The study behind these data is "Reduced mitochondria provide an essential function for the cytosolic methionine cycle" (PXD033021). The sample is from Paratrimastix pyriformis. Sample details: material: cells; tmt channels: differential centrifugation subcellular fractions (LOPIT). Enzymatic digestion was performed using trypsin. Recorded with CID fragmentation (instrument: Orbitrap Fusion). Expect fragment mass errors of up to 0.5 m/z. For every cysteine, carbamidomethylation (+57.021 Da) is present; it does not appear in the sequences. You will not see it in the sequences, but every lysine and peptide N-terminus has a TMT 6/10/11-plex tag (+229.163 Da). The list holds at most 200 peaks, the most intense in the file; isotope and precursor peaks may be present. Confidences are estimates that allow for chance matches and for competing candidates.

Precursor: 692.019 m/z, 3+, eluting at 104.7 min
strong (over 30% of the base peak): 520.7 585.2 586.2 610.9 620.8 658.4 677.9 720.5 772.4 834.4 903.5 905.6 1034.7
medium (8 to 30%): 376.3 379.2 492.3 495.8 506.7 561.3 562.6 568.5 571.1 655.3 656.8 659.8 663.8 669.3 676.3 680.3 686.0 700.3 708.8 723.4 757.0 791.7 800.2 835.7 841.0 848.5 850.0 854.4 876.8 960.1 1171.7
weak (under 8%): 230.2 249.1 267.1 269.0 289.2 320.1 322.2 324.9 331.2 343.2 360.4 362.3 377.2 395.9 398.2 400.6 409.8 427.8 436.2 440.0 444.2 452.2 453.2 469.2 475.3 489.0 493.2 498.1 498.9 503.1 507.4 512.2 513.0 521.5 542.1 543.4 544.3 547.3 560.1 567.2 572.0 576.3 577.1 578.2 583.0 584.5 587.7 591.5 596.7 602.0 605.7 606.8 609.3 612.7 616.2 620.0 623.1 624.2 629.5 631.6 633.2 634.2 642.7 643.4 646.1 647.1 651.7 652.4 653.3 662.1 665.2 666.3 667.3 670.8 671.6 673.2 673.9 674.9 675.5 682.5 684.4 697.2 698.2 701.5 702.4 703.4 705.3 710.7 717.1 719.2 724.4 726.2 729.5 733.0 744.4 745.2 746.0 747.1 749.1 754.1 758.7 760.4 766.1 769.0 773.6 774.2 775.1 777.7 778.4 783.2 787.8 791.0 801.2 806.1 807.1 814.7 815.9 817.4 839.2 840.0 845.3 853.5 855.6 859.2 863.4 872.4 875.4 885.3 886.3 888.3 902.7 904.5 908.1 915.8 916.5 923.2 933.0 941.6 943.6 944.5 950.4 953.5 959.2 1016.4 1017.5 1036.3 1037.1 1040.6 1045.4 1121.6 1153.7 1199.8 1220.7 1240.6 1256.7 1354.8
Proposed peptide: TLVDNMHEANPMLGFR
Confidence: 0.99
Not ruled out: none
Mods: only the fixed ones | Calculated mass: 2073.0339 Da | Intensity explained: 51% | Backbone bonds with an ion: 12 of 15 | From protein: pyruvate, phosphate dikinase (PAPYR_9710, A0ABQ8UCJ7) | Position in protein: 699-714 | Measured neutral mass: 2073.035 Da
Annotation: 331.2 b(1), 379.2 y(3), 492.3 y(4), 493.2 y(4) M+1, 520.7 b(7)^2, 543.4 b(3), 544.3 b(3) M+1, 585.2 b(8)^2, 620.8 b(9)^2, 658.4 b(4), 677.9 b(10)^2, 686.0 prec-H2O^3, 708.8 y(12)^2, 720.5 y(6), 772.4 b(5), 773.6 b(5) M+1, 791.7 b(12)^2, 834.4 y(7), 848.5 b(13)^2, 872.4 y(15)^2, 876.8 b(14)^2, 903.5 b(6), 904.5 b(6) M+1, 905.6 y(8), 1034.7 y(9), 1040.6 b(7), 1171.7 y(10), 1354.8 b(10)